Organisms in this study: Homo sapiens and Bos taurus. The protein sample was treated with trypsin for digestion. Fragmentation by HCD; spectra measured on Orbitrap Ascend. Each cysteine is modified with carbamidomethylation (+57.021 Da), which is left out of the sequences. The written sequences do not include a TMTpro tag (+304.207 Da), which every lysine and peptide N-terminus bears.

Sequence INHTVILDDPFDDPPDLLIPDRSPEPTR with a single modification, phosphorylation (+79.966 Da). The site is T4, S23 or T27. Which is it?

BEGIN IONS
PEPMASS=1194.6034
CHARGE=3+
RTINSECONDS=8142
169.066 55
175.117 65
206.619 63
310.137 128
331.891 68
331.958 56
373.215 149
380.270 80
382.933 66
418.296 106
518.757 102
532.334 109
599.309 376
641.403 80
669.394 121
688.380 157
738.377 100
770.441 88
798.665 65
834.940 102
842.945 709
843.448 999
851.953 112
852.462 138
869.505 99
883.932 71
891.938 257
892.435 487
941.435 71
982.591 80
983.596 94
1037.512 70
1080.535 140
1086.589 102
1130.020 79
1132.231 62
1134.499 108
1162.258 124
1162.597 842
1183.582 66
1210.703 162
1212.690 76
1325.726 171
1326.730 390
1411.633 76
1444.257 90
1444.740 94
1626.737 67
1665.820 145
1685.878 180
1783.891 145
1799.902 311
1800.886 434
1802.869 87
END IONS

Ion(s) y3 at 373.215 and y5 at 599.309: match for S23, no match for T27. The evidence from y15(2+) at 891.938, b8 at 1210.703 and b9 at 1325.726 fits S23 and not T4. S23 carries the modification: INHTVILDDPFDDPPDLLIPDRS(+79.97)PEPTR.

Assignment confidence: 90%
Assigned peaks:
  843.45 b12(2+) M+1
  842.95 b12(2+)
  892.44 y15(2+) M+1
  599.31 y5
  1799.90 b13
  891.94 y15(2+)
  1325.73 b9
  1210.70 b8
  688.38 y12-H3PO4(2+)
  373.22 y3
  310.14 internal-DPP
  669.39 b3
  532.33 b2
  1134.50 y9
  418.30 b1
  518.76 y9-H3PO4(2+)
  869.51 b5
  983.60 b6 M+1
  770.44 b4
  641.40 a3
  982.59 b6
  175.12 y1